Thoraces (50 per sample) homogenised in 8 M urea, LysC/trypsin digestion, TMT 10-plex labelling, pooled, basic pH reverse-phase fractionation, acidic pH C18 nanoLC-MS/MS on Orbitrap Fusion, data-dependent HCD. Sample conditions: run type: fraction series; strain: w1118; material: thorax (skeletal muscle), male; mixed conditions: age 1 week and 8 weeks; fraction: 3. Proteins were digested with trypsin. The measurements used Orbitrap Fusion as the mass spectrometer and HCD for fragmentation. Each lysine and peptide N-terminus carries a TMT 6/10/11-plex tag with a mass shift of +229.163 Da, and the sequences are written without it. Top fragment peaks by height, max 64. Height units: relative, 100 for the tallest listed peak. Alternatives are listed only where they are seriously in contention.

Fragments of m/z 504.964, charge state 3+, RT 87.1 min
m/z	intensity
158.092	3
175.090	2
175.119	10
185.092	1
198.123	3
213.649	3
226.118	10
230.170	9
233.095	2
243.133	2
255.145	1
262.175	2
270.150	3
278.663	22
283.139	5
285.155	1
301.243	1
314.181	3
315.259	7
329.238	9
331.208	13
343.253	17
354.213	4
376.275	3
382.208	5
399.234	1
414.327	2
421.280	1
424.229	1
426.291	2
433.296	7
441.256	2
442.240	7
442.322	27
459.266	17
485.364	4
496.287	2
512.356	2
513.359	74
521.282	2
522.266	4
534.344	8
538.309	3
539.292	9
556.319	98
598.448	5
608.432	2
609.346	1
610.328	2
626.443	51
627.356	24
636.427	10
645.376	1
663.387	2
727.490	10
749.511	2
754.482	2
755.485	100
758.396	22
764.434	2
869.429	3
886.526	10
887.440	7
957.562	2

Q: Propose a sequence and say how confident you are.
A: IVALEMAPQGVR
Certainty: 0.99

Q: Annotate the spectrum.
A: 175.119 -> y1; 331.208 -> y3; 459.266 -> y4; 556.319 -> y5; 278.663 -> y5^2; 627.356 -> y6; 314.181 -> y6^2; 758.396 -> y7; 887.440 -> y8; 343.253 -> b1; 442.322 -> b2; 513.359 -> b3; 626.443 -> b4; 755.485 -> b5; 886.526 -> b6; 957.562 -> b7; 158.092 -> y1-17; 441.256 -> y4-18; 442.240 -> y4-17; 539.292 -> y5-17; 270.150 -> y5-17^2; 610.328 -> y6-17; 869.429 -> y8-18; 608.432 -> b4-18; 315.259 -> a1; 414.327 -> a2; 485.364 -> a3; 598.448 -> a4; 727.490 -> a5; 198.123 -> int(PQ-28); 226.118 -> int(PQ); 243.133 -> int(LE); 283.139 -> int(PQG); 285.155 -> int(QGV); 382.208 -> int(PQGV); 230.170 -> cleaved tag

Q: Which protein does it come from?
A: RH05486p (CG3699, Q5BII6), residues 166 to 177 (not unique: other genes encoding it, 1).

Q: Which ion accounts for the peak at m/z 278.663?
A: That's y5^2 at m/z 278.663, in other words the last 5 residues (PQGVR), charge 2+.

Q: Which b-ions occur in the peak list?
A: b1, b2, b3, b4, b5, b6 and b7.